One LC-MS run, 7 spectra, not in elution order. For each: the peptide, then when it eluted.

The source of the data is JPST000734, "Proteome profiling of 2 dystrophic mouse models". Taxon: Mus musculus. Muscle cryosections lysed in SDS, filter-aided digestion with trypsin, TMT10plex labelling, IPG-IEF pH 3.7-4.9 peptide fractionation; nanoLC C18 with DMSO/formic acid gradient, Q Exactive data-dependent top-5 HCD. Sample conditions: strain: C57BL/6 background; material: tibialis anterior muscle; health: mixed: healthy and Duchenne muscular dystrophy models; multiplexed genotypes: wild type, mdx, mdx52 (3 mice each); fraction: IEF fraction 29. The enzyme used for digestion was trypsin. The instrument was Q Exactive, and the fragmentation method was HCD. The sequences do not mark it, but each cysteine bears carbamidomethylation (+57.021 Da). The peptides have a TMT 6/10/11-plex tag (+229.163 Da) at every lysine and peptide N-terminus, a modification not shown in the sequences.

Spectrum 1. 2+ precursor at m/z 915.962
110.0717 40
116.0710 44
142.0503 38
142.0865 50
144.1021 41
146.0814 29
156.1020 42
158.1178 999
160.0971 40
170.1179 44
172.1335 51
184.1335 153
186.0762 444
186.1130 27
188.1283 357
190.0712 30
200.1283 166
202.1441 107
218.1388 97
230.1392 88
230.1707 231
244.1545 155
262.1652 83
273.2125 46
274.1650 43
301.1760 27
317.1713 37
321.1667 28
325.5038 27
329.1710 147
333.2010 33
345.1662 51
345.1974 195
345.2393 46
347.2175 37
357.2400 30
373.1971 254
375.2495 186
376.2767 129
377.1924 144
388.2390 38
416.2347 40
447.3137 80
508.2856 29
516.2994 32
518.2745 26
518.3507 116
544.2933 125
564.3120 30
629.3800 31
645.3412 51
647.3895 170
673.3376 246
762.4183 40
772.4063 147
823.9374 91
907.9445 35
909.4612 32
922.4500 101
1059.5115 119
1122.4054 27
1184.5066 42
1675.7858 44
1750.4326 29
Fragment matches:
* 110.0717 = H immonium
* 230.1707 = cleaved tag
* 345.1974 = b1
* 376.2767 = y1
* 388.2390 = a2
* 416.2347 = b2
* 447.3137 = y2
* 516.2994 = a3
* 518.3507 = y3
* 544.2933 = b3
* 629.3800 = y4-H2O
* 645.3412 = a4
* 647.3895 = y4
* 673.3376 = b4
* 762.4183 = y5
* 772.4063 = b5
* 909.4612 = b6
* 922.4500 = y6
* 1059.5115 = y7
First choice: DAQEVHCDEAAK
Estimated confidence: very strong, 99%
Next best: none
Eluted at 18.5 min

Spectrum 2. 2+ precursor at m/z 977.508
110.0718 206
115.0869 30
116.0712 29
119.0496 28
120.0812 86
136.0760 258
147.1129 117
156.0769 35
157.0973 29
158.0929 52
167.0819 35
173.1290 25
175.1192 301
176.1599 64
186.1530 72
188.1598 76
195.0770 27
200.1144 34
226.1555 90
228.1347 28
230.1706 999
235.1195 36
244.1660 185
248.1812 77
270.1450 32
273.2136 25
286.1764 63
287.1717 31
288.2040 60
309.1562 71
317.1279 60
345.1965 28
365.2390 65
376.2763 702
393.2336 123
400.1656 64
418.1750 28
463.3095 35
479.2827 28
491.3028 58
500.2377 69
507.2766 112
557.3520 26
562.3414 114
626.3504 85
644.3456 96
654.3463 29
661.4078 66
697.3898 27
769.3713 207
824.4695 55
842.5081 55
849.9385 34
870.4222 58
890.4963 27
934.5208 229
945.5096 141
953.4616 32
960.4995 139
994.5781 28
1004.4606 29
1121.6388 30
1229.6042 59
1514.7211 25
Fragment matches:
* 120.0812 = F immonium
* 136.0760 = Y immonium
* 230.1706 = cleaved tag
* 365.2390 = a1
* 376.2763 = y1
* 393.2336 = b1
* 479.2827 = a2
* 491.3028 = y2
* 507.2766 = b2
* 562.3414 = y3
* 626.3504 = a3
* 654.3463 = b3
* 661.4078 = y4
* 769.3713 = b4
* 824.4695 = y5
* 870.4222 = b5
* 945.5096 = prec-CH4SO++
* 953.4616 = b6-CH4SO
* 1121.6388 = y8-CH4SO
* 1229.6042 = b8-CH4SO
First choice: YNFDTM[Oxidation]IYVADK
Estimated confidence: very strong, 99%
Next best: none
Eluted at 50.1 min

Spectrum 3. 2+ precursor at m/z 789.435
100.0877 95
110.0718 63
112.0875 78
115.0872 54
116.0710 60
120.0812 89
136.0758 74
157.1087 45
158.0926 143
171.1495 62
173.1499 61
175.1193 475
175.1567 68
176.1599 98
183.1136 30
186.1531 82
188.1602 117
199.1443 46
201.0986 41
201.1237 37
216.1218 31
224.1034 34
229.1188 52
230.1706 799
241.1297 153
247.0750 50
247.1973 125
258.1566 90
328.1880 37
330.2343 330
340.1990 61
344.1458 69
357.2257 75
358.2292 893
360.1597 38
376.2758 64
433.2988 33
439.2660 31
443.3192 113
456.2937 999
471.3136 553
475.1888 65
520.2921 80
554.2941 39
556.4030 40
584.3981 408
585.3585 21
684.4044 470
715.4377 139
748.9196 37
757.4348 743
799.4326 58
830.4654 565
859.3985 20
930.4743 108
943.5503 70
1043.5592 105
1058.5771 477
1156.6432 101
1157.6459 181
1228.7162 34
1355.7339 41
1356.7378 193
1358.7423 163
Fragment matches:
* 112.0875 = R-NH3 immonium
* 157.1087 = y1-H2O
* 158.0926 = y1-NH3
* 171.1495 = internal VV-CO
* 175.1193 = y1
* 199.1443 = internal VV
* 201.1237 = internal DL-CO
* 229.1188 = internal DL
* 230.1706 = cleaved tag
* 247.0750 = internal MD
* 258.1566 = y2-CH4SO
* 328.1880 = internal LDV
* 330.2343 = a1
* 344.1458 = internal DLD
* 357.2257 = y3-CH4SO
* 358.2292 = b1
* 360.1597 = internal LMD
* 443.3192 = a2
* 456.2937 = y4-CH4SO
* 471.3136 = b2
* 475.1888 = internal MDLD
* 520.2921 = y4
* 556.4030 = a3
* 584.3981 = b3
* 684.4044 = y6-CH4SO
* 715.4377 = b4
* 757.4348 = prec-CH4SO++
* 799.4326 = y7-CH4SO
* 830.4654 = b5
* 930.4743 = y8-CH4SO
* 943.5503 = b6
* 1043.5592 = y9-CH4SO
* 1058.5771 = b7
* 1156.6432 = y10-CH4SO
* 1157.6459 = b8
First choice: QLLMDLDVVM[Oxidation]R
Estimated confidence: very strong, 99%
Next best: none
Eluted at 55.7 min

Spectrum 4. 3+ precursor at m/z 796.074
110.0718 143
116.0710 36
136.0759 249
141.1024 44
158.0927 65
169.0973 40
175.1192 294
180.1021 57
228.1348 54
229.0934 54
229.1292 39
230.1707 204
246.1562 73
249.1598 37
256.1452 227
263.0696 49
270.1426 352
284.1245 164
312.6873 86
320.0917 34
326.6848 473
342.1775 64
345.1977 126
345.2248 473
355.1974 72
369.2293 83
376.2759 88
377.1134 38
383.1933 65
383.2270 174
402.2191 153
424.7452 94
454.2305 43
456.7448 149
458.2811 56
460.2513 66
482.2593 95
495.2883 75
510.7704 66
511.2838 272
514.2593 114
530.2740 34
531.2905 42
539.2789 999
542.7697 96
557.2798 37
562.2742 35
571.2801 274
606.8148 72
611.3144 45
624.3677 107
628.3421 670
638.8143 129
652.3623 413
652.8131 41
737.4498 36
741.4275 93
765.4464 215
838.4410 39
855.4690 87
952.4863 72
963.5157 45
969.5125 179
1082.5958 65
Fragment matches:
* 110.0718 = H immonium
* 136.0759 = Y immonium
* 141.1024 = internal PA-CO
* 158.0927 = y1-NH3
* 169.0973 = internal PA
* 175.1192 = y1
* 228.1348 = internal IN
* 229.0934 = internal NN
* 229.1292 = y2-NH3
* 230.1707 = cleaved tag
* 246.1562 = y2
* 263.0696 = internal M[Oxidation]D
* 270.1426 = b3++
* 284.1245 = internal PAD
* 320.0917 = internal M[Oxidation]DG
* 326.6848 = b4++
* 342.1775 = internal INN
* 345.1977 = b1
* 345.2248 = y3
* 377.1134 = internal M[Oxidation]DGG
* 383.1933 = internal PADV
* 383.2270 = b5++
* 402.2191 = b2
* 454.2305 = internal PADVA
* 456.7448 = b6++
* 460.2513 = y4
* 511.2838 = a3
* 514.2593 = b7++
* 531.2905 = y5
* 539.2789 = b3
* 542.7697 = b8++
* 562.2742 = b9-H2O++
* 571.2801 = b9++
* 611.3144 = y6-NH3
* 624.3677 = a4
* 628.3421 = y6
* 652.3623 = b4
* 652.8131 = b10++
* 737.4498 = a5
* 741.4275 = y7
* 765.4464 = b5
* 838.4410 = y8-NH3
* 855.4690 = y8
* 952.4863 = y9-NH3
* 963.5157 = b7-CH4SO
* 969.5125 = y9
* 1082.5958 = y10
First choice: DGHLLM[Oxidation]DGGYINNLPADVAR
Estimated confidence: very strong, 99%
Next best: none
Eluted at 46.7 min

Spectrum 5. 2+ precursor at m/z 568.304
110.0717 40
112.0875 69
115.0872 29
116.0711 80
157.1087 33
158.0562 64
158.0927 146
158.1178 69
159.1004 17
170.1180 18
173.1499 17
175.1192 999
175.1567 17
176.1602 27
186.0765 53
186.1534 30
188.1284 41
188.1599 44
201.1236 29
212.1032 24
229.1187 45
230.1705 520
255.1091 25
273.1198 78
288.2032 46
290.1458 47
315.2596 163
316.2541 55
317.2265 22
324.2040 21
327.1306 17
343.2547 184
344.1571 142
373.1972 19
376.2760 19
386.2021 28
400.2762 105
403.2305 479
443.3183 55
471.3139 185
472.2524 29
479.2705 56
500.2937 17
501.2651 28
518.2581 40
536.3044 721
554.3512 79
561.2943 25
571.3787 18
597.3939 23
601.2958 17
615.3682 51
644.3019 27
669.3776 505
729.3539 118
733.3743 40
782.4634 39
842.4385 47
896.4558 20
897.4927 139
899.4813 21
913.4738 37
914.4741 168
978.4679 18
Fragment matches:
* 112.0875 = R-NH3 immonium
* 157.1087 = y1-H2O
* 158.0927 = y1-NH3
* 175.1192 = y1
* 230.1705 = cleaved tag
* 273.1198 = y2-NH3
* 290.1458 = y2
* 315.2596 = a1
* 343.2547 = b1
* 386.2021 = y3-NH3
* 400.2762 = b2
* 403.2305 = y3
* 443.3183 = a3
* 471.3139 = b3
* 518.2581 = y4
* 536.3044 = prec-CH4SO++
* 554.3512 = b4-CH4SO
* 601.2958 = y5-CH4SO
* 669.3776 = b5-CH4SO
* 729.3539 = y7-CH4SO
* 733.3743 = b5
* 782.4634 = b6-CH4SO
* 897.4927 = b7-CH4SO
First choice: LGAM[Oxidation]DLDR
Estimated confidence: very strong, 99%
Next best: none
Eluted at 30.2 min

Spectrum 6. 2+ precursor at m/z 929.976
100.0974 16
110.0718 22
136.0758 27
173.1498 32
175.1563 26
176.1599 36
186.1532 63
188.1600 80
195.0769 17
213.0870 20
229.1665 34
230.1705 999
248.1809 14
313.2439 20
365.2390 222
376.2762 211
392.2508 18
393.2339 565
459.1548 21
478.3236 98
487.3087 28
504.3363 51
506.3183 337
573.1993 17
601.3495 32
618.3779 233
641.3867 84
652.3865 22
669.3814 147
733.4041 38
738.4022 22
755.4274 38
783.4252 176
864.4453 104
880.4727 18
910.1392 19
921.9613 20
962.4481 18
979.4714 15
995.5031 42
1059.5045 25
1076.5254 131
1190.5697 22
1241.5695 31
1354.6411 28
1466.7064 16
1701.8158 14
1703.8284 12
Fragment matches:
* 136.0758 = Y immonium
* 213.0870 = internal PD
* 230.1705 = cleaved tag
* 365.2390 = a1
* 376.2762 = y1
* 393.2339 = b1
* 459.1548 = internal PDMD
* 478.3236 = a2
* 487.3087 = y2-NH3
* 504.3363 = y2
* 506.3183 = b2
* 573.1993 = internal PDMDN
* 601.3495 = y3-NH3
* 618.3779 = y3
* 641.3867 = a3
* 669.3814 = b3
* 733.4041 = y4
* 755.4274 = a4
* 783.4252 = b4
* 864.4453 = y5
* 880.4727 = b5
* 962.4481 = y6-NH3
* 979.4714 = y6
* 995.5031 = b6
* 1059.5045 = y7-NH3
* 1076.5254 = y7
* 1190.5697 = y8
* 1241.5695 = b8
* 1466.7064 = y10
First choice: YLYNPDMDNQK
Estimated confidence: very strong, 99%
Next best: none
Eluted at 41.8 min

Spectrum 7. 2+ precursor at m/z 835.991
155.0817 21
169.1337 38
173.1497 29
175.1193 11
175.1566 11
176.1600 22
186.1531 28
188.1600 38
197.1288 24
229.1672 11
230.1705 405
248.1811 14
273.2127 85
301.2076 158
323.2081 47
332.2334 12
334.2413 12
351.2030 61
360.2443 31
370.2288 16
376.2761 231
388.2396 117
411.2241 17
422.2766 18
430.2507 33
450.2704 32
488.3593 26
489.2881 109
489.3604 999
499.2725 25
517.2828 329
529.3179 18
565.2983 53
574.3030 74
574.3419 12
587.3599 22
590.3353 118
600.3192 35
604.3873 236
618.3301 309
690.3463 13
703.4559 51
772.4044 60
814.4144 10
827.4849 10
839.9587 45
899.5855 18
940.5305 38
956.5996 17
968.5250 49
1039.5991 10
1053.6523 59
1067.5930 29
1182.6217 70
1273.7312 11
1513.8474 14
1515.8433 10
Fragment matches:
* 155.0817 = internal PG
* 169.1337 = internal PV-CO
* 197.1288 = internal PV
* 230.1705 = cleaved tag
* 273.2127 = a1
* 301.2076 = b1
* 351.2030 = internal PGPV
* 360.2443 = a2
* 370.2288 = b2-H2O
* 376.2761 = y1
* 388.2396 = b2
* 411.2241 = internal PVVD
* 450.2704 = internal PGPVV
* 489.2881 = a3
* 489.3604 = y2
* 499.2725 = b3-H2O
* 517.2828 = b3
* 565.2983 = internal PGPVVD
* 587.3599 = y3-NH3
* 590.3353 = a4
* 600.3192 = b4-H2O
* 604.3873 = y3
* 618.3301 = b4
* 703.4559 = y4
* 772.4044 = b6
* 827.4849 = prec-NH3++
* 899.5855 = y6
* 940.5305 = a8
* 956.5996 = y7
* 968.5250 = b8
* 1039.5991 = a9
* 1053.6523 = y8
* 1067.5930 = b9
* 1182.6217 = b10
First choice: ASETPGPVVDLK
Estimated confidence: very strong, 99%
Next best: none
Eluted at 40.9 min